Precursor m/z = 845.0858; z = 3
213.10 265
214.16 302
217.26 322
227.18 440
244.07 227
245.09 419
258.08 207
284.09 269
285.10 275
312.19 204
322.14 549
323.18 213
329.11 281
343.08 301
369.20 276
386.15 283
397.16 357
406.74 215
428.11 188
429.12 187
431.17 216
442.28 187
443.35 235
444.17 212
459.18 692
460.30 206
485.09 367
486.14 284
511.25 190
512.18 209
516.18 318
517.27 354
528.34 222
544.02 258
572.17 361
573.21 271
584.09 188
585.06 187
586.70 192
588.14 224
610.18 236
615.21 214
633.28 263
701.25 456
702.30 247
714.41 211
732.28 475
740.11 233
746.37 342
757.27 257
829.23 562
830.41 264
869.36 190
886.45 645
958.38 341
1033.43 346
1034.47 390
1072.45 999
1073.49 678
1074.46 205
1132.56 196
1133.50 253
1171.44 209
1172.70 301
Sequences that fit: {"FPEGINVEFVETVNEQELHFR": 0.99}
Calculated mass: 2532.2285 Da
Precursor error: +2.8 ppm
Matched intensity: 39%
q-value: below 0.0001
Protein match: Diaminopimelate epimerase (dapF, O32114)
Position in protein: 194-214
Taxon: Bacillus subtilis
Measured neutral mass: 2532.236 Da
Order taken from the database: F1-P2, E3-G4, I5-V7, E11-T12, Q16-E17, F20-R21
Fragment ions: b2 (245.09); y2 (322.14); b4 (431.17); y3 (459.18); y3 isotope (460.30); y4 (572.17); y5 or y11++ (701.25); b7 (757.27); y6 (829.23); y6 isotope (830.41); b8-NH3 (869.36); b8 (886.45); y7 (958.38); b9 (1033.43); y8 (1072.45); y8 isotope (1073.49); b10 (1132.56); y9 (1171.44)

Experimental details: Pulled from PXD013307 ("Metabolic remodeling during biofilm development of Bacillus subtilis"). The sample was prepared from Bacillus subtilis subsp. subtilis NCIB 3610 = ATCC 6051 = DSM 10. Sample conditions: strain: NCIB 3610; material: pellicle biofilm cells; time: 32 h. The protease here was trypsin. Fragmentation by HCD. Fragment m/z values are accurate only to about 0.5.